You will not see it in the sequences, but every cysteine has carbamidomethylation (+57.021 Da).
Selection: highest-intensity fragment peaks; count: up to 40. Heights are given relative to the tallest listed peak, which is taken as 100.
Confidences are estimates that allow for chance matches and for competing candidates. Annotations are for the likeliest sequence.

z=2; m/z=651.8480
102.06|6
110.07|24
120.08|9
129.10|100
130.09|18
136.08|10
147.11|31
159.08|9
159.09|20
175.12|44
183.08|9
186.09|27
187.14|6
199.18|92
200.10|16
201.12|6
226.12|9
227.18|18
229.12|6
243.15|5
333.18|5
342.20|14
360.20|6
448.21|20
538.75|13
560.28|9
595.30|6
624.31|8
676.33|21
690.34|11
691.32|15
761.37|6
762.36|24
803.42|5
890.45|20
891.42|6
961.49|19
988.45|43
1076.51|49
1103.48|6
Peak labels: 147.11: y1 +K | 333.18: y3 +AD | 448.21: y4 +D | 690.34: y6 +NK | 803.42: y7 +L | 890.45: y8 +S | 961.49: y9 +A | 1076.51: y10 +D | 595.30: y11^2 +L | 227.18: b2 +IL | 342.20: b3 +D | 129.10: y1-H2O | 130.09: y1-NH3 | 199.18: a2
Peptide: ILDASLNKDADK (0.99)
Molecular formula: C55H95N15O21

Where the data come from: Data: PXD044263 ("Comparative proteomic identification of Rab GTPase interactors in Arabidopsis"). organism=Arabidopsis thaliana. Experimental condition: strain: Col-0; material: roots; treatment: naphthyl acetic acid; dose: 5 µM; time: 3 days after treatment (17 days growth); medium: 0.3x Murashige and Skoog, 1% sucrose, liquid; extract: anti-GFP co-immunoprecipitation of crosslinked microsomes. Proteolysis: trypsin. Instrument for these spectra: Q Exactive.